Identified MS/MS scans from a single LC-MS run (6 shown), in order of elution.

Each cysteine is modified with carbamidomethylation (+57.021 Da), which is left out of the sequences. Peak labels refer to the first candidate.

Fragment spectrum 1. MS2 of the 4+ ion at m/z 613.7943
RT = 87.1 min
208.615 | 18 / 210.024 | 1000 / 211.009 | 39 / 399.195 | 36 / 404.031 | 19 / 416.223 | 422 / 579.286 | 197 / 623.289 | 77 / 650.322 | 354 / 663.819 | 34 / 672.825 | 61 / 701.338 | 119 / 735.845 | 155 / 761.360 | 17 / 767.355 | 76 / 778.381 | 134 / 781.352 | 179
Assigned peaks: y4^2 at 208.615 | y4-17 at 399.195 | y4 at 416.223 | y5 at 579.286 | b12^2 at 623.289 | y6 at 650.322 | b13-18^2 at 663.819 | b13^2 at 672.825 | b14^2 at 701.338 | y7-17 at 761.360 | y7 at 778.381 | b15^2 at 781.352
Ranked matches:
#1 TALAHQPHACGTVGCLQAYPGSR, 90%
Calculated mass: 2451.1536 Da; Matched intensity: 56%; From protein: N-carbamoyl-beta-alanine amidohydrolase/allantoine amidohydrolase 2 (hyuC, Q88FQ3); Protein's organism: Pseudomonas putida

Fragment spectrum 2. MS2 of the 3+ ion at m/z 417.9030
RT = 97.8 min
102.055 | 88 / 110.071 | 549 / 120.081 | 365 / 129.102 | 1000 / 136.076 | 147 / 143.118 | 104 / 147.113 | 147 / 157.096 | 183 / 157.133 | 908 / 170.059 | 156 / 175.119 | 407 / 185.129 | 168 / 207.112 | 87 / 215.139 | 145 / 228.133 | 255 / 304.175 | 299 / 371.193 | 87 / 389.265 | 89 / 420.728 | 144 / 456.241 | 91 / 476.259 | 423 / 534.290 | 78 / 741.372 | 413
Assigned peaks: imm H at 110.071 | imm F at 120.081 | internal GV-28 at 129.102 | internal GV at 157.096 | a2 at 157.133 | y1 at 175.119 | b2 at 185.129 | internal GVA at 228.133 | y2-18 at 304.175 | y7^2 at 371.193 | y8^2 at 420.728 | y9^2 at 456.241 | y4 at 476.259 | y11^2 at 534.290 | y7 at 741.372
Ranked matches:
#1 ALGVAVGAHPGFR, 99%
Calculated mass: 1250.6884 Da; Matched intensity: 85%; From protein: 5-oxoprolinase subunit A 1 (pxpA1, Q88IS9); Protein's organism: Pseudomonas putida

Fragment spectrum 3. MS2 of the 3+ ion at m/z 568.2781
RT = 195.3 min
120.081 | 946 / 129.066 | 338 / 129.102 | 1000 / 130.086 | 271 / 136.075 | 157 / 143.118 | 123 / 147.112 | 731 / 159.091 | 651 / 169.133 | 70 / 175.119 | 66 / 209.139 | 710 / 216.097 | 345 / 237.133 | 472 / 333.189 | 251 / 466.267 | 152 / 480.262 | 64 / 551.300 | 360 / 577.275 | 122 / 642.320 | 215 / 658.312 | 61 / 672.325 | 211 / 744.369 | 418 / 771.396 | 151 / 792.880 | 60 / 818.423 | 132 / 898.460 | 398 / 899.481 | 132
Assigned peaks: imm F at 120.081 | y1-18 at 129.102 | y1-17 at 130.086 | y1 at 147.112 | imm W at 159.091 | b2 at 216.097 | y2 at 333.189 | y3 at 480.262 | y4 at 551.300 | y10^2 at 642.320 | y12^2 at 744.369 | y13-17^2 at 792.880
Ranked matches:
#1 TNGFDNFDKIAFWK, 90%
Calculated mass: 1701.8151 Da; Matched intensity: 62%; From protein: Polyamine ABC transporter, periplasmic polyamine-binding protein (ydcS, Q88MT2); Protein's organism: Pseudomonas putida
Probable second peptide in the scan: KGATGENLLQLLECR (3+), giving y1 at 175.119 | y4 at 577.275 | b7 at 658.312 | b8 at 771.396 | y6 at 818.423

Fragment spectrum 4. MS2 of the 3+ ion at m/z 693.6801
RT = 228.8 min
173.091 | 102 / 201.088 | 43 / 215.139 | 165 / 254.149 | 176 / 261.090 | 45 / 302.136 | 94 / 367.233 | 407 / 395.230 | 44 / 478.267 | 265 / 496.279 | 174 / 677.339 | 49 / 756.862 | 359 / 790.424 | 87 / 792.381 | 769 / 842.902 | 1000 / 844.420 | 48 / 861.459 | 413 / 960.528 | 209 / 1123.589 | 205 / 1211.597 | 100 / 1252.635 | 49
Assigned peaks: internal TA at 173.091 | internal AE at 201.088 | internal IT at 215.139 | a3 at 254.149 | internal EM at 261.090 | internal TAE at 302.136 | a4 at 367.233 | b4 at 395.230 | b5-18 at 478.267 | b5 at 496.279 | y5 at 677.339 | y12^2 at 756.862 | y6 at 790.424 | y13^2 at 792.381 | y14^2 at 842.902 | b15^2 at 844.420 | y7 at 861.459 | y8 at 960.528 | y9 at 1123.589 | y10 at 1252.635
Ranked matches:
#1 (pyro)-QGIITAEMEYVAIRENMK, 99%
Calculated mass: 2078.0176 Da; Matched intensity: 98%; From protein: Phosphomethylpyrimidine synthase (thiC, Q88DA5); Protein's organism: Pseudomonas putida

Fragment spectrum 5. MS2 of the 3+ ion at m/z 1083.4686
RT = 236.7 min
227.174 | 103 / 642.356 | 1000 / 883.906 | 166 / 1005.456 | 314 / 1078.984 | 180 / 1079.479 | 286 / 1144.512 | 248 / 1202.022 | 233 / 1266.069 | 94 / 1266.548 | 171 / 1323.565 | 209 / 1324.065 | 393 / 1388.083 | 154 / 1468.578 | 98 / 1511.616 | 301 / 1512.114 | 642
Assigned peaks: b2 at 227.174 | y5 at 642.356 | y14^2 at 883.906 | y16^2 at 1005.456 | y17^2 at 1078.984 | y17^2 M+1 at 1079.479 | y18^2 at 1144.512 | y19^2 at 1202.022 | y21^2 at 1323.565 | y21^2 M+1 at 1324.065 | y22^2 at 1388.083 | y24^2 at 1511.616 | y24^2 M+1 at 1512.114
Ranked matches:
#1 LLSCEDQDMFGWFMERTESEDPELQR, 90%
Calculated mass: 3247.3897 Da; Matched intensity: 92%; From protein: FAD assembly factor SdhE (sdhE, Q88MZ4); Protein's organism: Pseudomonas putida

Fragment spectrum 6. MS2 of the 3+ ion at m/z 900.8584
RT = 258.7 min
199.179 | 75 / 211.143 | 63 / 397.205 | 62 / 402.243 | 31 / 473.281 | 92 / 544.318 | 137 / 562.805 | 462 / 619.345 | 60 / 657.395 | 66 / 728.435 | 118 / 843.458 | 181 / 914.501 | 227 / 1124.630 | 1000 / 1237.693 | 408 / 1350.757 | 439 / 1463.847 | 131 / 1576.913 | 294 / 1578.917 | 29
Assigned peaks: a2 at 199.179 | internal LP at 211.143 | internal PLAD at 397.205 | y4 at 402.243 | y5 at 473.281 | y6 at 544.318 | y7 at 657.395 | y8 at 728.435 | y9 at 843.458 | y10 at 914.501 | y12 at 1124.630 | y24^2 at 1237.693 | b12 at 1350.757 | b13 at 1463.847 | b14 at 1576.913
Ranked matches:
#1 ILPVITIAREEDILPLADALAAGGIR, 90%
Calculated mass: 2699.5586 Da; Matched intensity: 86%

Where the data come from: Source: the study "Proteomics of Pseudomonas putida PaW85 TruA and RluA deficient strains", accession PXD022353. In terms of species, the sample is from Pseudomonas putida KT2440. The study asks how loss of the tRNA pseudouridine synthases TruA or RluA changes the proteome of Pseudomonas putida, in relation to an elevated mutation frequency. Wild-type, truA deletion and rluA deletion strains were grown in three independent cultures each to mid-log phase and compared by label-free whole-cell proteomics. Conditions of this sample: strain: PaW85 (KT2440 isogenic); material: whole cells; genotype: rluA deletion; medium: M9 glucose + casamino acids; time: mid-log phase. Digestion: trypsin. Instrument of acquisition: LTQ Orbitrap XL.